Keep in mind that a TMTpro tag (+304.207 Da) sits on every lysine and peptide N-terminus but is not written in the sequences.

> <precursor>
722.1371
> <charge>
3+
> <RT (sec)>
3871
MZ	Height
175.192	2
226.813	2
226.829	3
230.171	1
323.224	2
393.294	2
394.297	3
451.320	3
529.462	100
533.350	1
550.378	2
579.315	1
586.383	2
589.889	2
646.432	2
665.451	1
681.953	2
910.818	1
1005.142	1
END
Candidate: GKATVILAHTIK
Confidence: high, 90%
Share of listed intensity explained: 8%; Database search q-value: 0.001; Neutral mass: 2163.389 Da
Labelled peaks:
451.320 → y(1)+
533.350 → b(5)++
589.889 → b(6)++
646.432 → b(7)++
665.451 → y(3)+
681.953 → b(8)++

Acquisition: enzyme=trypsin. Acquired on Orbitrap Fusion Lumos.